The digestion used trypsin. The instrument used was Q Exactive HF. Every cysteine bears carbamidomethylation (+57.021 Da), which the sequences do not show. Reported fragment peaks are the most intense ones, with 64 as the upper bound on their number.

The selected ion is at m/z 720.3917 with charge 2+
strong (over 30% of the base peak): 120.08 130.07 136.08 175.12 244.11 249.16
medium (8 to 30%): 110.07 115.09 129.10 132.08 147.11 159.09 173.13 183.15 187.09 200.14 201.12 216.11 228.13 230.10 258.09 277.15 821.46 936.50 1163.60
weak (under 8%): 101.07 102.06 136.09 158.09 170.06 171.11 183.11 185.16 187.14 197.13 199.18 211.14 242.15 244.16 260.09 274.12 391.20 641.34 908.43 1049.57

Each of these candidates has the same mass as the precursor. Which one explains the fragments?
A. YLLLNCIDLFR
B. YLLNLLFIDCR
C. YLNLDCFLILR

C (YLNLDCFLILR).

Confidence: 0.99
What each peak is: 175.12: y1; 821.46: y6; 936.50: y7; 1049.57: y8; 1163.60: y9; 277.15: b2; 391.20: b3; 158.09: y1-NH3; 249.16: a2; 200.14: LN-CO internal; 228.13: LN internal; 120.08: immonium F; 136.08: immonium Y